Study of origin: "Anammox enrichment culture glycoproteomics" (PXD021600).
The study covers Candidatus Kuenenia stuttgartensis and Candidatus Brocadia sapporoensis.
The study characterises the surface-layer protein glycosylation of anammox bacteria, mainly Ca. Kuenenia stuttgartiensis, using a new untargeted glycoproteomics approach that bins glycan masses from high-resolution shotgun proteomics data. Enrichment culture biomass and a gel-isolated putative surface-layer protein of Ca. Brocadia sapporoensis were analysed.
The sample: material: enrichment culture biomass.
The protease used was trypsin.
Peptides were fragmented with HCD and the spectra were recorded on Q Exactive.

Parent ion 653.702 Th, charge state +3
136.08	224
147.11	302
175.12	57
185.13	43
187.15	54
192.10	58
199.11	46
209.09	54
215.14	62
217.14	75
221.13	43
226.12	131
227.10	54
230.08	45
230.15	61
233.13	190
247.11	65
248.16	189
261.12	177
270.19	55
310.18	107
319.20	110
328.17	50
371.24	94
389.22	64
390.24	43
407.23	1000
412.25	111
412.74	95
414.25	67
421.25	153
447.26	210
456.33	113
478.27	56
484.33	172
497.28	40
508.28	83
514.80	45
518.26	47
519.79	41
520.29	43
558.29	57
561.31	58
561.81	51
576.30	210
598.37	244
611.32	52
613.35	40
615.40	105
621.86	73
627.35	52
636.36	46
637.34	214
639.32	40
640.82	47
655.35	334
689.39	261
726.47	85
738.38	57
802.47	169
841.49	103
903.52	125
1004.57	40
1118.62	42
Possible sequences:
  RITINKDNTTIIEGAATK (confident, 99%)
Share of listed intensity explained: 47%
Cleavages seen: 16 of 17
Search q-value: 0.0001
Protein: Chaperonin GroEL (groEL, Q1PY41)
Organism: Kuenenia stuttgartiensis
Fragment annotation: 147.11 is y1 | 248.16 is y2 | 319.20 is y3 | 390.24 is y4 | 447.26 is y5 | 576.30 is y6 | 689.39 is y7 | 802.47 is y8 | 903.52 is y9 | 1004.57 is y10 | 1118.62 is y11 | 270.19 is b2 | 371.24 is b3 | 484.33 is b4 | 598.37 is b5 | 726.47 is b6 | 841.49 is b7 | 421.25 is b7^2+ | 478.27 is b8^2+ | 230.15 is y2-H2O | 558.29 is y6-H2O | 412.25 is b7-H2O^2+ | 412.74 is b7-NH3^2+ | 519.79 is b9-H2O^2+ | 520.29 is b9-NH3^2+ | 627.35 is b11-NH3^2+ | 456.33 is a4 | 187.15 is int(IT-CO) | 215.14 is int(IT) | 230.08 is int(DN)